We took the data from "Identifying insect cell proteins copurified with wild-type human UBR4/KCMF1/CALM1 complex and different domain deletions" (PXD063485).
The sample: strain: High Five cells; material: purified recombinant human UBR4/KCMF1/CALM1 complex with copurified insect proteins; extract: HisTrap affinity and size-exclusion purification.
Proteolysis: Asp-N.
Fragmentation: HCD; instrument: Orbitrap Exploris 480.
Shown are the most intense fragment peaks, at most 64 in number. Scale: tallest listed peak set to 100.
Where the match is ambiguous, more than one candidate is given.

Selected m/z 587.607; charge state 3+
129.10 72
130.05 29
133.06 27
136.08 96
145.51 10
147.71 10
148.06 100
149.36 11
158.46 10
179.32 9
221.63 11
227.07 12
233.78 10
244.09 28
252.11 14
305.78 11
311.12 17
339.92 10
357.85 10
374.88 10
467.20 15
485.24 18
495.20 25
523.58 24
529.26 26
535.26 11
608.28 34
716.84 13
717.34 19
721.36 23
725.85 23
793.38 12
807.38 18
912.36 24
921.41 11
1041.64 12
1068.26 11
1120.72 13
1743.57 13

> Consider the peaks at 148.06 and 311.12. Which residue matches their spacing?
Between the peaks lies a gap of 163.06, matching tyrosine (Y), for which the residue mass is 163.06.

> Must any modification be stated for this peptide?
No, none to report.

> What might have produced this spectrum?
1. DQNHILKNEKDDYE - confident, 99%

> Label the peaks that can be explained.
  130.05 y1-H2O
  136.08 imm(Y)
  148.06 y1
  227.07 b2-NH3
  244.09 b2
  252.11 int(NH)
  311.12 y2
  467.20 a4
  495.20 b4
  608.28 b5
  716.84 b12-H2O(2+)
  717.34 b12-NH3(2+)
  721.36 b6
  725.85 b12(2+)
  807.38 b13(2+)
  912.36 y7

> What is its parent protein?
Pre-mRNA-processing factor 39 isoform X1 (LOC113504863, A0A7E5WSK8), residues 205 to 218.

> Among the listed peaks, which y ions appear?
y1, y2 and y7.

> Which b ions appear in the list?
b2, b4, b5, b6, b12 and b13.